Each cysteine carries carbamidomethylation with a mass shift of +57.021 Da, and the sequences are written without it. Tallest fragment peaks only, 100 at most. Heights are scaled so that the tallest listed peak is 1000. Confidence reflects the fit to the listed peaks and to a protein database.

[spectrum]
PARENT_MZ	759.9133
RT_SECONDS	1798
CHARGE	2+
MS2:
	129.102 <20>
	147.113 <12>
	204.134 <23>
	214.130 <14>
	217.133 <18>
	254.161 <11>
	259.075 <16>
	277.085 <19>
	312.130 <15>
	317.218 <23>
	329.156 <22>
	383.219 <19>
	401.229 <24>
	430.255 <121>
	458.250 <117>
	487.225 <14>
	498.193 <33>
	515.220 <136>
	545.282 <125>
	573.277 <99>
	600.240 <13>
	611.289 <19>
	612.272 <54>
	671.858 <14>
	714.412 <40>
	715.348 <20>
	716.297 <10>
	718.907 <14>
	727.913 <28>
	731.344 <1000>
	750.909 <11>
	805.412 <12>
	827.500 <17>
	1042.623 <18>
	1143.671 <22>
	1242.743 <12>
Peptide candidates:
* EM(ox)VTSKLPNSVLGK [0.90]
Formula: C65H115N17O22S
Calculated mass: 1517.8123 Da
Precursor error: -0.2 ppm
Bonds covered: 8 of 13
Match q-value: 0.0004
From protein: EH domain-containing protein 4 (EHD4, Q9H223)
Organism: Homo sapiens
Neutral mass: 1517.812 Da
Order not fixed by the main ion series: E1-M2, S5-K6, P8-V11
Ions assigned: y1 147.113, y2 204.134, y3 317.218, y7 714.412, y8 827.500, y10 1042.623, y11 1143.671, y12 1242.743, b2 277.085, b7 805.412, y1-H2O 129.102, b2-H2O 259.075, precursor-CH4SO²⁺ 727.913, precursor-H2O²⁺ 750.909

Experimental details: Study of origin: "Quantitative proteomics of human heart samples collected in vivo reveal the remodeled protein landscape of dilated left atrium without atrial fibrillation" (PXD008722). Source organism: Homo sapiens. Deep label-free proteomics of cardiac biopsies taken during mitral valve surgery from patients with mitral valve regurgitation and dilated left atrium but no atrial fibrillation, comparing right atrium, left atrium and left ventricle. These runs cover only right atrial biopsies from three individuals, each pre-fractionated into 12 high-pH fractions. Sample conditions: material: right atrium biopsy; clinical group: mitral valve regurgitation; fraction: 11. Digestion enzyme: trypsin. Spectra from Q Exactive, fragmentation method HCD.